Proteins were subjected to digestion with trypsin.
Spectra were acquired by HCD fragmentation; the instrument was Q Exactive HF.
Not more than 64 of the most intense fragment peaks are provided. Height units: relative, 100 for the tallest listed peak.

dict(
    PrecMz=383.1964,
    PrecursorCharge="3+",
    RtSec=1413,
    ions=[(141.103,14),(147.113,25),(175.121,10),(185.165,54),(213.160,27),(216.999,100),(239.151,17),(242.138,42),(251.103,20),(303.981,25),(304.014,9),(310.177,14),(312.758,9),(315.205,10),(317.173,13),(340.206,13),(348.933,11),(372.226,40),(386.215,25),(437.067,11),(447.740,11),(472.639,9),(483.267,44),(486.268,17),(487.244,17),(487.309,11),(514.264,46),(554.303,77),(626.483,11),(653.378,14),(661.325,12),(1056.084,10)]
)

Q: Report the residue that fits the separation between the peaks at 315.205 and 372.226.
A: The gap equals 57.021 and corresponds to glycine (G), which has a residue mass of 57.021.

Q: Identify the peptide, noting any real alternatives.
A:
1. VREEFDGPAK [near certain]

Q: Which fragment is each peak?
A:
| m/z | ion |
|---|---|
| 147.113 | y1 |
| 315.205 | y3 |
| 372.226 | y4 |
| 487.244 | y5 |
| 514.264 | b4 |
| 661.325 | b5 |
| 239.151 | b2-NH3 |
| 486.268 | a4 |
Apparently also in the isolation window: IVAPPGGR/2 at m/z 383.73, with y1 175.121, b2 213.160, y4 386.215, y5 483.267, y6 554.303, y7 653.378